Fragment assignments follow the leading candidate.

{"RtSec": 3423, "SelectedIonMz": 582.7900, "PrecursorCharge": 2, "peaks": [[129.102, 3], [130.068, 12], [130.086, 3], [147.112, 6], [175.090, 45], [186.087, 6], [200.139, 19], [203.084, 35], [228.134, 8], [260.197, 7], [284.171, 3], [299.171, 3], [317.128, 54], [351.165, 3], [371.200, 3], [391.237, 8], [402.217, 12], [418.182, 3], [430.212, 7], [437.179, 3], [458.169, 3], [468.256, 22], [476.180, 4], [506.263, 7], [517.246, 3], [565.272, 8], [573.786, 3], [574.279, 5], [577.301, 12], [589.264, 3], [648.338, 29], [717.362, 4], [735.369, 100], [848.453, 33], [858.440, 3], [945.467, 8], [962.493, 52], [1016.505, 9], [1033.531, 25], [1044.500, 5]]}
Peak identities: 129.10 is y1-H2O, 130.09 is y1-NH3, 147.11 is y1, 175.09 is a2, 186.09 is internal AN, 200.14 is internal NL-CO, 203.08 is b2, 228.13 is internal NL, 260.20 is y2, 299.17 is internal ANL, 317.13 is b3, 391.24 is y3, 402.22 is a4, 430.21 is b4, 506.26 is y4, 517.25 is b5, 573.79 is parent-H2O(2+), 574.28 is parent-NH3(2+), 577.30 is y5, 648.34 is y6, 717.36 is y7-H2O, 735.37 is y7, 848.45 is y8, 945.47 is y9-NH3, 962.49 is y9, 1016.51 is y10-NH3, 1033.53 is y10
Suggested sequence: MANLSAADMLK
Est. probability: 99%
PTMs: none | Calculated monoisotopic mass: 1163.5679 Da | Cleavages seen: 10 of 10 | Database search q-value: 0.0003 | Order not shown by the fragments: none

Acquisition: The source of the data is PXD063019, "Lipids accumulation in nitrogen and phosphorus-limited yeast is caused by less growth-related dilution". The study's record names Yarrowia lipolytica and Rhodotorula toruloides. The sample: strain: IFO0880; material: cells; method: label-free data-dependent acquisition, Orbitrap Fusion Lumos. The proteins were cleaved with trypsin. Tandem mass spectra were obtained by HCD.